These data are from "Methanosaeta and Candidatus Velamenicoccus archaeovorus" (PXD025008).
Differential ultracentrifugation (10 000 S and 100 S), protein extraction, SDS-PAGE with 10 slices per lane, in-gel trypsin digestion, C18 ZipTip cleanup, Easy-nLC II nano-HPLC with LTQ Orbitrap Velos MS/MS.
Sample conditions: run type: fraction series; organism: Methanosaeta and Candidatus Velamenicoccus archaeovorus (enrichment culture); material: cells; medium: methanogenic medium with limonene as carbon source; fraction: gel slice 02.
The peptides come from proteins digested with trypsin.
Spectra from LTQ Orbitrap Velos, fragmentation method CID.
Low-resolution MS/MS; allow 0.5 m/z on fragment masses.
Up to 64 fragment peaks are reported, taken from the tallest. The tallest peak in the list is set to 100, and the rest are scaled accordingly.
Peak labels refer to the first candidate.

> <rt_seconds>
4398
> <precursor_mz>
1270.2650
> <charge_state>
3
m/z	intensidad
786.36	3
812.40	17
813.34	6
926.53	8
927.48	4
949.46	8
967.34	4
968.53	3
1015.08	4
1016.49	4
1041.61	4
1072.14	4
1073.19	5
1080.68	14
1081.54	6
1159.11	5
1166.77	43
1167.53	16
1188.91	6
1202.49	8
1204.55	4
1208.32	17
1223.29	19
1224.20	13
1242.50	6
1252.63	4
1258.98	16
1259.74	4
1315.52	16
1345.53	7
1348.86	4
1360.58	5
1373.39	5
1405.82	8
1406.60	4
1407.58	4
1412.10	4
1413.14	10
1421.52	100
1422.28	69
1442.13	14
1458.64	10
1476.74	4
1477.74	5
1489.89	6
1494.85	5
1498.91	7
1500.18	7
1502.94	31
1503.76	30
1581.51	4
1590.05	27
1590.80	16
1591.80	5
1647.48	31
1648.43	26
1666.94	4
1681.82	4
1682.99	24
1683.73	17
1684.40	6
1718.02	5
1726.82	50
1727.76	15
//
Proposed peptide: no reliable match